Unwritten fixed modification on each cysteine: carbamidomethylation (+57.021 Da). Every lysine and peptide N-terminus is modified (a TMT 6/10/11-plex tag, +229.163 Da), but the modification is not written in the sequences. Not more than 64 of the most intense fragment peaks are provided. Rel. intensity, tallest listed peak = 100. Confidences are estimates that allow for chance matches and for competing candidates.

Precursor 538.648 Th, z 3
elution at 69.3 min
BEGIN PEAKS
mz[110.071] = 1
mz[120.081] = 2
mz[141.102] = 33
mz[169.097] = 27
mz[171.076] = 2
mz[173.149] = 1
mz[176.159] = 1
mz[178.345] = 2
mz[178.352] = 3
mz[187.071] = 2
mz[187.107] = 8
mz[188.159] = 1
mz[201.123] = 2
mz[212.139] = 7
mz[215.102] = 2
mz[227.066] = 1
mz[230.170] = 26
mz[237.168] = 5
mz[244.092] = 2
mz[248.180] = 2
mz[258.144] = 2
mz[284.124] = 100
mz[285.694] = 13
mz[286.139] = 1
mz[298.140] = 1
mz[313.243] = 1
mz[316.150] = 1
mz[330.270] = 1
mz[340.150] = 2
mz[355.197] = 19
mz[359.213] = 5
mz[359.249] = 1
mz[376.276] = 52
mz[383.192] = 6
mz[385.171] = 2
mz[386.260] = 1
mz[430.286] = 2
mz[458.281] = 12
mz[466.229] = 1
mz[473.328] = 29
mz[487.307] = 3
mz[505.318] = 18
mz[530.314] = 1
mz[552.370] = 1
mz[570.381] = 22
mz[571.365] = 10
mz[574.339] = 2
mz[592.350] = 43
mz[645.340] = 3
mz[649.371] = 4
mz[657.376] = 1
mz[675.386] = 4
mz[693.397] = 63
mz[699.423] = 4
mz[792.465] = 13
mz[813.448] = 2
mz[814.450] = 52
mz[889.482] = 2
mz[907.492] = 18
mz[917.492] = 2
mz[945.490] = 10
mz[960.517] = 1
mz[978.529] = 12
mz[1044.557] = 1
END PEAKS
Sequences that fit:
  EVLQDMVPPK, 0.99
Molecular formula: C67[13C]8H126N14[15N]2O20S; Calculated monoisotopic mass: 1612.9264 Da; Matched intensity: 37%; Stretches of unproven order: none
Assignments: whole tag = 230.170 | y2^2 = 237.168 | y3^2 = 285.694 | b1 = 359.213 | y1-NH3 = 359.249 | y1 = 376.276 | a2 = 430.286 | b2 = 458.281 | y2 = 473.328 | y3-H2O = 552.370 | y3 = 570.381 | b3 = 571.365 | b4 = 699.423 | b5 = 814.450 | a6 = 917.492 | b6 = 945.490 | b7 = 1044.557

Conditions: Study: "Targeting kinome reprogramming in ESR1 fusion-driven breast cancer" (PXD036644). The study covers Homo sapiens and Mus musculus. Experimental condition: material: patient-derived xenograft tumor; clinical group: ER-positive breast cancer; fraction: 04. Proteins were cut into peptides with trypsin. The instrument was LTQ Orbitrap, and the fragmentation method was HCD.